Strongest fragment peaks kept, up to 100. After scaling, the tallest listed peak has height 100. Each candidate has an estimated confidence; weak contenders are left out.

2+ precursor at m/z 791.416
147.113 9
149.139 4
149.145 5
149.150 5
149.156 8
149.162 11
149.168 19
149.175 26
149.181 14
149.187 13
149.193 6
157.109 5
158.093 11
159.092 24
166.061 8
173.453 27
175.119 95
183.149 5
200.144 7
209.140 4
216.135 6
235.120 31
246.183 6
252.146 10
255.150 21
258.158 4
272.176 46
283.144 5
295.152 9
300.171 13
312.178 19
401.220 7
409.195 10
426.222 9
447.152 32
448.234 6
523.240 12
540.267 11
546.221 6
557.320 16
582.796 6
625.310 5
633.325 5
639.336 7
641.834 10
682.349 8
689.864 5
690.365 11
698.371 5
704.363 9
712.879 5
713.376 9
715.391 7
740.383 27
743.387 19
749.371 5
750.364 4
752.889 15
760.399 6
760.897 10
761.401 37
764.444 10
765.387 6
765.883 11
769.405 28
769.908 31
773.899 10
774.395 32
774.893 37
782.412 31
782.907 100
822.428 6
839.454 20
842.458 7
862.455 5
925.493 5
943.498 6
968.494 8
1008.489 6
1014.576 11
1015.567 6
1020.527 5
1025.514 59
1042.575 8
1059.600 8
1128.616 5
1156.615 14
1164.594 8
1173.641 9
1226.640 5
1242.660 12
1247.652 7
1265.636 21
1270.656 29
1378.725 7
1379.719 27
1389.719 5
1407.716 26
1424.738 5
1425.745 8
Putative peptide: WLTRGEVTVNNHR (99%)
Calculated mass: 1580.8172 Da | Backbone bonds with an ion: 12 of 12 | Protein: Outer membrane autotransporter barrel domain protein (HMPREF0397_1639, D5REK4) | Organism: Fusobacterium nucleatum | Neutral mass: 1580.817 Da
Fragment assignments:
m/z 157.109: y1-H2O
m/z 158.093: y1-NH3
m/z 159.092: imm. W
m/z 175.119: y1
m/z 258.158: int(TR)
m/z 272.176: a2
m/z 295.152: y2-NH3
m/z 300.171: b2
m/z 312.178: y2
m/z 401.220: b3
m/z 409.195: y3-NH3
m/z 426.222: y3
m/z 523.240: y4-NH3
m/z 540.267: y4
m/z 557.320: b4
m/z 582.796: y10-NH3++
m/z 633.325: y11-NH3++
m/z 639.336: y5
m/z 641.834: y11++
m/z 689.864: y12-NH3++
m/z 698.371: y12++
m/z 704.363: b12++
m/z 715.391: a6
m/z 740.383: y6
m/z 743.387: b6
m/z 782.412: prec-H2O++
m/z 782.907: prec-NH3++
m/z 822.428: y7-NH3
m/z 839.454: y7
m/z 842.458: b7
m/z 925.493: b8-H2O
m/z 943.498: b8
m/z 968.494: y8
m/z 1008.489: y9-NH3
m/z 1014.576: a9
m/z 1025.514: y9
m/z 1042.575: b9
m/z 1128.616: a10
m/z 1156.615: b10
m/z 1164.594: y10-NH3
m/z 1242.660: a11
m/z 1265.636: y11-NH3
m/z 1270.656: b11
m/z 1378.725: y12-NH3
m/z 1379.719: a12
m/z 1389.719: b12-H2O
m/z 1407.716: b12

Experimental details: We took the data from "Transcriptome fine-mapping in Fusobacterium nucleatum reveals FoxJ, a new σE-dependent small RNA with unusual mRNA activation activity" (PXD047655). The sample originates from Fusobacterium nucleatum subsp. nucleatum ATCC 23726. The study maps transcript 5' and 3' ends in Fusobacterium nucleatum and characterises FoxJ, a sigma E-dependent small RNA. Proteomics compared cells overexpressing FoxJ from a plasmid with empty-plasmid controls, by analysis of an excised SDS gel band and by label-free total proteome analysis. Recorded for this sample: strain: ATCC 23726; material: cells; genome: NZ_CP028109.1. The sample was digested using trypsin. Fragment spectra were generated by HCD and measured on Orbitrap Fusion.